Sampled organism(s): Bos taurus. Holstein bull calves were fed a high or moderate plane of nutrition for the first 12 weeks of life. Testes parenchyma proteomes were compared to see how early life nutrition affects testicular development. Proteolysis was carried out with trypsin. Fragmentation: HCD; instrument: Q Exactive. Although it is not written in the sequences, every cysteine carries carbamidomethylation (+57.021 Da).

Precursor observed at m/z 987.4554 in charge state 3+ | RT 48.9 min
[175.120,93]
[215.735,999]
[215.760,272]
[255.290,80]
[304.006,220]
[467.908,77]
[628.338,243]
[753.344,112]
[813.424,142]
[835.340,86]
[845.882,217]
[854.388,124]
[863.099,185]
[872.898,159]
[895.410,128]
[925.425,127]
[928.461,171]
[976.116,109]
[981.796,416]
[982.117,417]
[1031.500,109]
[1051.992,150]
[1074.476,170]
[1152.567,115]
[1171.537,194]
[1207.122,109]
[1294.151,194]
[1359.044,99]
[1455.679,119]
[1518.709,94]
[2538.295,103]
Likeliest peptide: STEACHNVGLLAHDGQVNEDGQPNLER [fairly high]
Modifications: only the fixed ones
Precursor mass error: -1.2 ppm
Share of listed intensity explained: 38%
Cleavages seen: 9 of 26
Protein: Cytochrome c oxidase assembly factor 7 (COA7, A0AAA9TD90)
Location: 107-133
Organism: Bos taurus
Labelled peaks: 175.120 -> y1, 628.338 -> y5, 753.344 -> b14 2+, 813.424 -> y7, 845.882 -> b16 2+, 854.388 -> y15 2+, 895.410 -> b17 2+, 928.461 -> y8, 981.796 -> precursor-NH3 3+, 1031.500 -> y19 2+, 1074.476 -> b20 2+, 1171.537 -> y10, 1455.679 -> y13